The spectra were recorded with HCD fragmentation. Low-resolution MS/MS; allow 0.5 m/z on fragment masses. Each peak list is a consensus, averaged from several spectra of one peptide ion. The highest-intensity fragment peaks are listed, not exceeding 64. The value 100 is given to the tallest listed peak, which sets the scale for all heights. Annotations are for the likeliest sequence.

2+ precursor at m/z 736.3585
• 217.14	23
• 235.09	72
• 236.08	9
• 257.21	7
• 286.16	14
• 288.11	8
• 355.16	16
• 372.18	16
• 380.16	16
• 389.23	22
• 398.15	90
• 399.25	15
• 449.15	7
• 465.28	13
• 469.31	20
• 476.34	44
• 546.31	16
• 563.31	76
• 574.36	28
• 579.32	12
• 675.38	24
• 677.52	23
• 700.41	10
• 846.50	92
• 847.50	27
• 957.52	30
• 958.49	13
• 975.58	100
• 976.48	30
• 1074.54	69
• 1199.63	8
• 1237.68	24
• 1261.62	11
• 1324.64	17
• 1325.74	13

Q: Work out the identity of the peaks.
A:
y3 +NQK: 389.23
y4 +S: 476.34
y5 +S: 563.31
y8 +GLL: 846.50
y9 +E: 975.58
y10 +V: 1074.54
y11 +Y: 1237.68
y12 +S: 1324.64
b2 +M[Oxidation]S: 235.09
b3 +Y: 398.15
y2-18: 257.21
y3-17: 372.18
y5-17: 546.31
y9-18: 957.52
b2-18: 217.14
b3-18: 380.16
a4: 469.31
b3 M+1: 399.25
y8 M+1: 847.50
y9 M+1: 976.48
y12 M+1: 1325.74

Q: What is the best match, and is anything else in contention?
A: M[Oxidation]SYVEGLLSSNQK, almost certain, 99%

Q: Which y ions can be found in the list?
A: y3, y4, y5, y8, y9, y10, y11 and y12.

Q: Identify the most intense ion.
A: The peak at m/z 975.58 belongs to y9, i.e. the last 9 residues (EGLLSSNQK), charge 1+.

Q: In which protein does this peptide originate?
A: Phosphate acetyltransferase (pta, P0A9M8), residues 72 to 84.